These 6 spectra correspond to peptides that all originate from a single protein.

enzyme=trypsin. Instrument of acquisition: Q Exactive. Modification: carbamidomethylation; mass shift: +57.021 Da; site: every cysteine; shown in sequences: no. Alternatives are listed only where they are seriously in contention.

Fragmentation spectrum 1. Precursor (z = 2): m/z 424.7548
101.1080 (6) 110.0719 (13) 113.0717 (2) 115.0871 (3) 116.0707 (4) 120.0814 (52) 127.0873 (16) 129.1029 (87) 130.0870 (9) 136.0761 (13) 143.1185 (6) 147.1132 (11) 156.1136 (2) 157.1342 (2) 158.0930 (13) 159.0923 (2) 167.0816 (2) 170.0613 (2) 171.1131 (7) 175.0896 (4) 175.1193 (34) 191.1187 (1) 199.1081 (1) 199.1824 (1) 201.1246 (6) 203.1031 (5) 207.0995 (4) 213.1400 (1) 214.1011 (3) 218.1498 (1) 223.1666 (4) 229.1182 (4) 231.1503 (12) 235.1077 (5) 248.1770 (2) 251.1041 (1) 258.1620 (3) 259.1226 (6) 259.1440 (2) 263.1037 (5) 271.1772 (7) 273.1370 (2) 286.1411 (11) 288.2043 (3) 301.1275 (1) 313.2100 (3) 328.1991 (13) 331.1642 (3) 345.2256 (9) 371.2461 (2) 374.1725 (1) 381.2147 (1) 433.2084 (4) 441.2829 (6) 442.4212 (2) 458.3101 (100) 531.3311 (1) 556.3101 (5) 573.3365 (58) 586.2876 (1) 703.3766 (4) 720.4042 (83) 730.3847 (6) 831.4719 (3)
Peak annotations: y1 +R = 175.1193 | y2 +L = 288.2043 | y3 +G = 345.2256 | y4 +L = 458.3101 | y5 +D = 573.3365 | y6 +F = 720.4042 | y1-NH3 = 158.0930 | y2-NH3 = 271.1772 | y3-NH3 = 328.1991 | y4-NH3 = 441.2829 | y5-NH3 = 556.3101 | y6-NH3 = 703.3766 | b2-H2O = 258.1620 | b2-NH3 = 259.1440 | b3-NH3 = 374.1725 | a1 = 101.1080 | a2 = 248.1770 | int(LG-CO) = 143.1185 | int(LG) = 171.1131 | int(DL-CO) = 201.1246 | int(DL) = 229.1182 | int(FD-CO) = 235.1077 | int(FD) = 263.1037 | int(DLG) = 286.1411 | int(FDLG) = 433.2084 | Imm-F = 120.0814
Interpretation: KFDLGLR (very strong, 99%)

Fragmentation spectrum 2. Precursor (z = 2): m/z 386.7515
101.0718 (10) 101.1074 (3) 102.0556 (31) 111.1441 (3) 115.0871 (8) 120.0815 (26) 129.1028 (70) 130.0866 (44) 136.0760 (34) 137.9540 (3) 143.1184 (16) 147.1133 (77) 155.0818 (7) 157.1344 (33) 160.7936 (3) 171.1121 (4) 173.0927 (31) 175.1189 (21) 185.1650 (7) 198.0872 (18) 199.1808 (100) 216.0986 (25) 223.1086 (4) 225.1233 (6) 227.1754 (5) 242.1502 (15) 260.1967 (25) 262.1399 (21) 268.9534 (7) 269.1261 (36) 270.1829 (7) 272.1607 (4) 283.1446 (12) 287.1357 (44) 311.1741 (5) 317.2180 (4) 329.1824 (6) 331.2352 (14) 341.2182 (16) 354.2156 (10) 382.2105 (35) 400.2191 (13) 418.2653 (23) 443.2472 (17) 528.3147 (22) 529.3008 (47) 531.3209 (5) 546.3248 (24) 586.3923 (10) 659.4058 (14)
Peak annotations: y1 +K = 147.1133 | y2 +I = 260.1967 | y3 +A = 331.2352 | y4 +S = 418.2653 | y5 +Q = 546.3248 | y6 +I = 659.4058 | b2 +LI = 227.1754 | y1-H2O = 129.1028 | y1-NH3 = 130.0866 | y5-H2O = 528.3147 | y5-NH3 = 529.3008 | a2 = 199.1808 | int(QSA-H2O) = 269.1261 | int(SAI) = 272.1607 | int(QSA) = 287.1357 | int(IQS-H2O) = 311.1741 | int(IQS) = 329.1824 | int(IQSA) = 400.2191 | Imm-Q = 101.0718 | Imm-K = 101.1074
Interpretation: LIQSAIK (very strong, 99%)

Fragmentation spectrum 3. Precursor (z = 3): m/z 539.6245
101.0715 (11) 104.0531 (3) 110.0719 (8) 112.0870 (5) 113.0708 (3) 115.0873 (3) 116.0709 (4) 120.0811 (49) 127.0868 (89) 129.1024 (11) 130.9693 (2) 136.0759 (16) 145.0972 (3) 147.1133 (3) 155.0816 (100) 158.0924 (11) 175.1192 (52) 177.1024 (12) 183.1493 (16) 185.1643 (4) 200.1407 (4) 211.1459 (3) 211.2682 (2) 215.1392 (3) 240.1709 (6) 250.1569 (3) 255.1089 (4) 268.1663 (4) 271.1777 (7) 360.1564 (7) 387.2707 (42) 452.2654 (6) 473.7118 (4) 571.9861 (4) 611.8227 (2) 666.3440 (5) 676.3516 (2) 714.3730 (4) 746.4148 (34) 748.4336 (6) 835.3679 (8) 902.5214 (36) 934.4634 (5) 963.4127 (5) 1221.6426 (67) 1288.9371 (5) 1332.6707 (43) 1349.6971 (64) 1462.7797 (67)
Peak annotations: y1 +R = 175.1192 | y3 +VI = 387.2707 | y6 +PFD = 746.4148 | y7 +R = 902.5214 | y10 +GFD = 1221.6426 | y11 +Q = 1349.6971 | y12 +I = 1462.7797 | b2 +GP = 155.0816 | b3 +I = 268.1663 | y1-NH3 = 158.0924 | y2-NH3 = 271.1777 | y11-NH3 = 1332.6707 | y11-H2O^2 = 666.3440 | b3-H2O = 250.1569 | a2 = 127.0868 | a3 = 240.1709 | int(PI-CO) = 183.1493 | int(PI) = 211.1459 | int(PFD) = 360.1564 | Imm-Q = 101.0715 | Imm-R-NH3 = 112.0870 | Imm-F = 120.0811
Interpretation: GPIQGFDRPFDVIR (very strong, 99%)

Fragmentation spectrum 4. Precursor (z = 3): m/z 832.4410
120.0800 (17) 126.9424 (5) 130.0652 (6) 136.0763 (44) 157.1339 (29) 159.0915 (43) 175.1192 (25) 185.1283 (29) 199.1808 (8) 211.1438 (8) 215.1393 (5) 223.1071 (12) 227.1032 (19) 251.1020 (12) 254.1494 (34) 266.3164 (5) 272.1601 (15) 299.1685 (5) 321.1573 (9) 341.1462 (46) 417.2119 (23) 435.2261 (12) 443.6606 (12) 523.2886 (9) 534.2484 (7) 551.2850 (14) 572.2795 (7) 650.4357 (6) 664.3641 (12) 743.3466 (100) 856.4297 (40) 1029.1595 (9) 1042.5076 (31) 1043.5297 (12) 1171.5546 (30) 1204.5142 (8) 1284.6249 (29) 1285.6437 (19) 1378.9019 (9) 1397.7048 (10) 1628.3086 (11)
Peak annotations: y1 +R = 175.1192 | y4 +AYY = 572.2795 | y6 +GN = 743.3466 | y7 +L = 856.4297 | y8 +W = 1042.5076 | y9 +E = 1171.5546 | y10 +L = 1284.6249 | y11 +I = 1397.7048 | b2 +AL = 185.1283 | b3 +S = 272.1601 | b4 +Y = 435.2261 | y2-NH3 = 321.1573 | b3-H2O = 254.1494 | b4-H2O = 417.2119 | a2 = 157.1339 | int(IP) = 211.1438 | int(SY-CO) = 223.1071 | int(PE) = 227.1032 | int(SY) = 251.1020 | int(PEN) = 341.1462 | int(PENPL) = 551.2850 | int(PENPLI) = 664.3641 | Imm-Y = 136.0763 | Imm-W = 159.0915
Interpretation: ALSYIPENPLILEWLGNAYYR (very strong, 99%)

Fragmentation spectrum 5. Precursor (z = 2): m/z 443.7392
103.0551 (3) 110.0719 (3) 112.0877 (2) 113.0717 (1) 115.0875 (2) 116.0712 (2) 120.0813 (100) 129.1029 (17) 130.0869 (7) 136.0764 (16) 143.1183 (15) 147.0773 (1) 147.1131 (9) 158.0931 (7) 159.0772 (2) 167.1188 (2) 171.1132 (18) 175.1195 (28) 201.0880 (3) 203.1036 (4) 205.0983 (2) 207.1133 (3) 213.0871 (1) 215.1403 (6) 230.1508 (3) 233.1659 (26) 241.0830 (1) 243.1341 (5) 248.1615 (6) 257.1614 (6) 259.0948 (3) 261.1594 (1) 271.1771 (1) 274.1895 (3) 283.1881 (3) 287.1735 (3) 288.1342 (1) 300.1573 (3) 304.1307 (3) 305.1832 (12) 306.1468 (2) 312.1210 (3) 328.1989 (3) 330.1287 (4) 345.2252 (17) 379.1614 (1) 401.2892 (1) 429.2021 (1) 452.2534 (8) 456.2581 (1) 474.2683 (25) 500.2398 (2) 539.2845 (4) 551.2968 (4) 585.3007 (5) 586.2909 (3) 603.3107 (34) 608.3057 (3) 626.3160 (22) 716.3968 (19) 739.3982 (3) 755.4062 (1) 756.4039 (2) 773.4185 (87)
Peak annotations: y1 +K = 147.1131 | y2 +T = 248.1615 | y3 +G = 305.1832 | y4 +F = 452.2534 | y5 +S = 539.2845 | y6 +S = 626.3160 | y7 +I = 739.3982 | b2 +FI = 261.1594 | y1-H2O = 129.1029 | y1-NH3 = 130.0869 | y2-H2O = 230.1508 | y3-H2O = 287.1735 | y6-H2O = 608.3057 | a2 = 233.1659 | int(FGT-H2O) = 288.1342 | int(FGT) = 306.1468 | int(SSFG) = 379.1614 | Imm-F = 120.0813
Interpretation: FISSFGTK (very strong, 99%)
Probable second peptide in the scan: IGLEEAVR (2+, m/z 443.76): b2 = 171.1132 | y1 = 175.1195 | y2 = 274.1895 | y3 = 345.2252 | y4 = 474.2683 | y5 = 603.3107 | y6 = 716.3968 | y7 = 773.4185

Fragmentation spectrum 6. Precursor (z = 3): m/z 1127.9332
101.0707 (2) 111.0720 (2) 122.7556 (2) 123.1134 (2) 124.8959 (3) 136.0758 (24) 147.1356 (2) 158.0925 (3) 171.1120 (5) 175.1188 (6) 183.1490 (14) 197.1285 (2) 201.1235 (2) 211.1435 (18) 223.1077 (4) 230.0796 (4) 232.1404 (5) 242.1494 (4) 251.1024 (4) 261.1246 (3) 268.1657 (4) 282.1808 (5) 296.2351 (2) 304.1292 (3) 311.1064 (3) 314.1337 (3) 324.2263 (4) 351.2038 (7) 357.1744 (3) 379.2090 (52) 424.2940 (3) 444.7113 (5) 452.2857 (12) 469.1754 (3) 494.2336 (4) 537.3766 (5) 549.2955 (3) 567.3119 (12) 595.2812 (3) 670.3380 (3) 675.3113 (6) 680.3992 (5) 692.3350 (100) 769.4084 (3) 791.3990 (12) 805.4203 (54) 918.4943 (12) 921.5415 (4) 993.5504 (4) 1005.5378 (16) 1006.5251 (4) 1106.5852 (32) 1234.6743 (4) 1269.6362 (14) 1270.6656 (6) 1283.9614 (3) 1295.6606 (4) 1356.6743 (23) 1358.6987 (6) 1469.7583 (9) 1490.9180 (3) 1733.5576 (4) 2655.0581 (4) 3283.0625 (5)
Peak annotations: y1 +R = 175.1188 | y2 +G = 232.1404 | y3 +F = 379.2090 | y4 +D = 494.2336 | y5 +T = 595.2812 | y6 +P = 692.3350 | y7 +L = 805.4203 | y8 +I = 918.4943 | y9 +S = 1005.5378 | y10 +T = 1106.5852 | y11 +Y = 1269.6362 | y12 +S = 1356.6743 | y13 +L = 1469.7583 | b2 +GI = 171.1120 | b3 +A = 242.1494 | b5 +PL = 452.2857 | b9 = 921.5415 | y1-NH3 = 158.0925 | y6-NH3 = 675.3113 | y12-NH3^2 = 670.3380 | a5 = 424.2940 | int(PL-CO) = 183.1490 | int(LS) = 201.1235 | int(PL) = 211.1435 | int(SY-CO) = 223.1077 | int(SY) = 251.1024 | int(M[+15.9949]L) = 261.1246 | int(PIG) = 268.1657 | int(IAP) = 282.1808 | int(YM[+15.9949]) = 311.1064 | int(PTD) = 314.1337 | int(PLI) = 324.2263 | int(IQD) = 357.1744 | int(GTYM[+15.9949]) = 469.1754 | int(PLIQD) = 567.3119 | int(PLIQDL) = 680.3992 | Imm-Q = 101.0707 | Imm-Y = 136.0758
Interpretation: GIAPLIQDLLEAPIGTYM[+15.9949]LSYTSILPTDFGR (very strong, 98%)

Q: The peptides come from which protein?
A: Tetratricopeptide repeat protein (FUT82_11740, A0A0B7H223, Treponema phagedenis).

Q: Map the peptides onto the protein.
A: ALSYIPENPLILEWLGNAYYR (68-88), GPIQGFDRPFDVIR (190-203), FISSFGTK (228-235), LIQSAIK (488-494), KFDLGLR (542-548), GIAPLIQDLLEAPIGTYMLSYTSILPTDFGR (628-658).

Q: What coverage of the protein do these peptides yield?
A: Coverage: 88 of 685 residues, 13%.